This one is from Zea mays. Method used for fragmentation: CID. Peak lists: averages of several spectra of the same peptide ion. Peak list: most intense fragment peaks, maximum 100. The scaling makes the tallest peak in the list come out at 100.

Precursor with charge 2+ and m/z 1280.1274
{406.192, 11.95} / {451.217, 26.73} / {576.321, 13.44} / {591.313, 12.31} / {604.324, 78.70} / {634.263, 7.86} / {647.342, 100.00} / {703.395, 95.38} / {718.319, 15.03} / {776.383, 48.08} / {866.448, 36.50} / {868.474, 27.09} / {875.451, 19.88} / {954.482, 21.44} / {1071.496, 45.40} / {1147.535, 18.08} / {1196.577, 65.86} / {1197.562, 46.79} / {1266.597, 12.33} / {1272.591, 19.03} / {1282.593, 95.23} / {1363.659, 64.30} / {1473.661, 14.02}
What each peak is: y3 451.217, y5 647.342, y6 776.383, y7 875.451, y10 1266.597, y11 1363.659, b3 406.192, b5 604.324, b6 703.395, b7 866.448, b10 1196.577, b10 iso1 1197.562
Best candidate: LYEVVVYSDQPPMYVEPVFER [high, 99%]
PTMs: none
Elemental formula: C120H175N25O35S
Monoisotopic mass: 2558.2403 Da
Order not shown by the fragments: L1-E3, S8-Q10, P12-Y14, P17-V18, F19-R21